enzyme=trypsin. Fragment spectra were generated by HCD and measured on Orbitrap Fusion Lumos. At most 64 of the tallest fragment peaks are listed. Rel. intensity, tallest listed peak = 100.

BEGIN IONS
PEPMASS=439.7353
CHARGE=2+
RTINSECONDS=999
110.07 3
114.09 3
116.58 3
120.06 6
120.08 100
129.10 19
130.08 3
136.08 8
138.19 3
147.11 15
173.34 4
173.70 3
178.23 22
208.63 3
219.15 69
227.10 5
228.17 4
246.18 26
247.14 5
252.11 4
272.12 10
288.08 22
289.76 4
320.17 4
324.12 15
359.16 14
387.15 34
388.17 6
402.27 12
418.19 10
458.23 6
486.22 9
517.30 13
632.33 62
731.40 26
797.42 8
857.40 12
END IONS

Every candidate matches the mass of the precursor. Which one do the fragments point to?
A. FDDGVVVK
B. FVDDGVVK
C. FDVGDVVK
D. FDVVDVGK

B: FVDDGVVK. The counts of b and y ions that match are 3 for A, 7 for B, 4 for C and 3 for D.

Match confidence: high
Ions assigned: immonium F 120.08; a2 219.15; y6 632.33; internal VDDG 387.15; y2 246.18; y7 731.40; internal DDG 288.08; y1-H2O 129.10; y1 147.11; y5 517.30; y4 402.27; internal DGV 272.12; b2 247.14; y2-H2O 228.17; y1-NH3 130.08